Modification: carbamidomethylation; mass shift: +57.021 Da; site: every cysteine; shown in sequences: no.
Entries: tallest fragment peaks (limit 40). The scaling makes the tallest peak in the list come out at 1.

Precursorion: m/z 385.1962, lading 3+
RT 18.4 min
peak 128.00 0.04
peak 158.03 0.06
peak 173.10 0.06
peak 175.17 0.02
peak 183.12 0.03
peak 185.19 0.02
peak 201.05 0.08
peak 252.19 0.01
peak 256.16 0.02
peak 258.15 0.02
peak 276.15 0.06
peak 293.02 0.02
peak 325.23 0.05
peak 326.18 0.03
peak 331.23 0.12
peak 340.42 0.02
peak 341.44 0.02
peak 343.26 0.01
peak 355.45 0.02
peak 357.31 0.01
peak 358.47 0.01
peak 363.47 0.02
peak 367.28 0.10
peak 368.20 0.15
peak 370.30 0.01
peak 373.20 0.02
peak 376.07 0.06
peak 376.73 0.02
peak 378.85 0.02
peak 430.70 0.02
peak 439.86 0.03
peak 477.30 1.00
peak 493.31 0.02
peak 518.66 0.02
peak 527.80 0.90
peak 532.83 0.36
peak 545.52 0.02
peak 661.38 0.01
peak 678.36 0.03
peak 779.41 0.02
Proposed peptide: VTYEAKGEEK (confidence 0.90)
Modifications: none; Formula: C50H80N12O19; Monoisotopic mass: 1152.5663 Da; Explained intensity: 65%; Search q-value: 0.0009; Measured neutral mass: 1152.567 Da; Residues the ladder does not order: Y3-E4, A5-E8, E9-K10
Matched peaks: a(2) at 173.10 | b(2)-H2O at 183.12 | b(2) at 201.05 | y(2) at 276.15 | y(6) 2+ at 331.23 | b(8) 2+ at 439.86 | y(8) 2+ at 477.30 | b(4) at 493.31 | y(9) 2+ at 527.80

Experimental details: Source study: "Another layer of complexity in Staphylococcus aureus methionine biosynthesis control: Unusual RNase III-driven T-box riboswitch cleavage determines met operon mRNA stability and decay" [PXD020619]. The biological source of the sample is Staphylococcus aureus subsp. aureus str. Newman. The proteins were cleaved with trypsin. Fragmentation method: CID. The fragment scans are low resolution (about ±0.5 m/z).